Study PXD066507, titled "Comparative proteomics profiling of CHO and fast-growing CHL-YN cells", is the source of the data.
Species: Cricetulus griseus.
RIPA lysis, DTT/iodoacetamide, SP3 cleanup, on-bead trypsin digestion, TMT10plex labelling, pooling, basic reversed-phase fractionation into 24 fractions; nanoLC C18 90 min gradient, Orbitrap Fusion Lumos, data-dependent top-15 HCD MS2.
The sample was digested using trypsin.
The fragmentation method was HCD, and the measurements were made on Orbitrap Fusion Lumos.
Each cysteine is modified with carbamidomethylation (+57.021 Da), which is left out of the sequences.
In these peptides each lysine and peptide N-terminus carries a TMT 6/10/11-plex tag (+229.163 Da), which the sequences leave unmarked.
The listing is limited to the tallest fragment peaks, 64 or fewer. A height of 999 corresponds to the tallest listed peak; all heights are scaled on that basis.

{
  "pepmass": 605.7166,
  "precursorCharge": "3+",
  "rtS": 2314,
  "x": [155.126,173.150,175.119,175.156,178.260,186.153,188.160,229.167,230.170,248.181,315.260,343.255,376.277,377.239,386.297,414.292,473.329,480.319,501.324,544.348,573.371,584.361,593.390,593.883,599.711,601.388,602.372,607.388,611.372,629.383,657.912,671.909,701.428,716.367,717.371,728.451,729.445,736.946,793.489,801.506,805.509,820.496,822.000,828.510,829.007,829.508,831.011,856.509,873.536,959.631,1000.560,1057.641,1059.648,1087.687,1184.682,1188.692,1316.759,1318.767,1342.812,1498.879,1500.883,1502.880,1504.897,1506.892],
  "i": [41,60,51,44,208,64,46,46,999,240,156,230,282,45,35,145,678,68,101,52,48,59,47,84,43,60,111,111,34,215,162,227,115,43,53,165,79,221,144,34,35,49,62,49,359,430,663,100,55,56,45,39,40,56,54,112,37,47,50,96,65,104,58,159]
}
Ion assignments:
y1 +K	376.277
y2 +P	473.329
y3 +E	602.372
y4 +K	959.631
y4++	480.319
y5 +Q	1087.687
y5++	544.348
y6++ +V	593.883
y7++ +Q	657.912
y8++ +S	701.428
y9++ +A	736.946
b1 +L	343.255
b2 +A	414.292
b3 +S	501.324
b4 +Q	629.383
b5 +V	728.451
b6 +Q	856.509
b7++ +K	607.388
b8 +E	1342.812
b8++	671.909
y3-H2O	584.361
b4-H2O	611.372
a1	315.260
a2	386.297
a4	601.388
a6	828.510
precursor-H2O+++	599.711
intact tag	230.170
Candidates, best first:
1) LASQVQKEPK	firm, 99%
Modifications: only the fixed ones
Molecular formula: C73[13C]12H146N17[15N]3O22
Monoisotopic mass: 1814.1234 Da
Error: +2.5 ppm
Share of listed intensity explained: 55%
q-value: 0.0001
Observed mass: 1814.128 Da
Residues whose order the peaks leave open: none